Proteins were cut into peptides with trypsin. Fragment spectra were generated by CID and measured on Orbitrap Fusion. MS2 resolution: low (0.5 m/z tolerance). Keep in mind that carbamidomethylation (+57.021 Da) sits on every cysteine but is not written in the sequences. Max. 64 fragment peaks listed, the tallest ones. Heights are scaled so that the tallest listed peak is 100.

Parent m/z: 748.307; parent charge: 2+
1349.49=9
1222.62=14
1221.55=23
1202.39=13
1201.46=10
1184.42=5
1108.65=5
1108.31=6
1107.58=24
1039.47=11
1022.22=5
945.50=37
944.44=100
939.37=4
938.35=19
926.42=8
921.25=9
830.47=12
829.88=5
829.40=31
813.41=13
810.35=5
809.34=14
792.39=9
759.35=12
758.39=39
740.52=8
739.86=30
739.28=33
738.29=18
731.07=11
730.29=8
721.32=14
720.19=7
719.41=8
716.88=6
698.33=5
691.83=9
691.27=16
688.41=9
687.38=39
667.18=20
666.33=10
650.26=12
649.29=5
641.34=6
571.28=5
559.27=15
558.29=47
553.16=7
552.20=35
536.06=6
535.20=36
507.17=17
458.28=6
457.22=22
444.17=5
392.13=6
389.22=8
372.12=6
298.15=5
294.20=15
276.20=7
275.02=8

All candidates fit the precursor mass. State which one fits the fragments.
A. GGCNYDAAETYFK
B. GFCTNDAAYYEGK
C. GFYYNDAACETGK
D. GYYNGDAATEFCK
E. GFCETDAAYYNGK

Candidate A, GGCNYDAAETYFK.

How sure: 0.99
Explained peaks:
944.44	y8
558.29	y4
687.38	y5
758.39	y6
945.50	y8 iso1
535.20	b5-NH3
552.20	b5
739.28	p-H2O++
829.40	y7
1107.58	y9
1221.55	y10
457.22	y3
667.18	b6
938.35	b9
738.29	b7
691.27	y11++
559.27	y4 iso1
294.20	y2
809.34	b8
1222.62	y10 iso1
721.32	b7-NH3
1202.39	b11
759.35	y6 iso1
650.26	b6-NH3
1039.47	b10
1349.49	b12
688.41	y5 iso1
921.25	b9-NH3
389.22	b4
926.42	y8-H2O
275.02	b3
553.16	b5 iso1
458.28	y3 iso1
536.06	b5-NH3 iso1
372.12	b4-NH3
810.35	b8 iso1
1184.42	b11-H2O
649.29	b6-H2O
1022.22	b10-NH3
939.37	b9 iso1